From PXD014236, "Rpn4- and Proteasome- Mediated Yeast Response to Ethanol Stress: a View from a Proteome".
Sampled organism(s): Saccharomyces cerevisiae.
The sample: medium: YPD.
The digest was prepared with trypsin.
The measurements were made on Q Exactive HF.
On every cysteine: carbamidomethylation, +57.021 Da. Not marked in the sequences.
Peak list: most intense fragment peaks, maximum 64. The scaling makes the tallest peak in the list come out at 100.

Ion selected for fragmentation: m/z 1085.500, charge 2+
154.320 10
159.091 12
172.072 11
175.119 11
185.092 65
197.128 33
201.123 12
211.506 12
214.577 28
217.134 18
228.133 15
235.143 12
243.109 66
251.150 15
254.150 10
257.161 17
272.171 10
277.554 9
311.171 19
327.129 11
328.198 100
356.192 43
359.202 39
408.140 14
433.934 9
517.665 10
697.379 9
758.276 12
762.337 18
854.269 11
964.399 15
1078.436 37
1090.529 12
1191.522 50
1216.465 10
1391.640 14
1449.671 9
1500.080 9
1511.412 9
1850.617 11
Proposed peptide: LSFTGGTDSILNSDNSSDSPR
Estimated confidence: 0.90
PTMs: none | Calculated mass: 2168.9822 Da | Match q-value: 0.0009 | From protein: Phosphopantothenoylcysteine decarboxylase subunit VHS3 (VHS3, Q08438) | Position in protein: 180-200 | Species: Saccharomyces cerevisiae | Neutral mass: 2168.985 Da | Order taken from the database: L1-S2, F3-D8, S9-I10, S13-D14, N15-D18
Marked peaks:
154.320 10 none
159.091 12 none
172.072 11 none
175.119 11 y_1
185.092 65 none
197.128 33 none
201.123 12 b_2
211.506 12 none
214.577 28 none
217.134 18 none
228.133 15 none
235.143 12 none
243.109 66 none
251.150 15 none
254.150 10 none
257.161 17 none
272.171 10 y_2
277.554 9 none
311.171 19 none
327.129 11 none
328.198 100 none
356.192 43 none
359.202 39 y_3
408.140 14 none
433.934 9 none
517.665 10 none
697.379 9 none
758.276 12 none
762.337 18 y_7
854.269 11 none
964.399 15 y_9
1078.436 37 y_10
1090.529 12 none
1191.522 50 y_11
1216.465 10 none
1391.640 14 y_13
1449.671 9 none
1500.080 9 none
1511.412 9 none
1850.617 11 none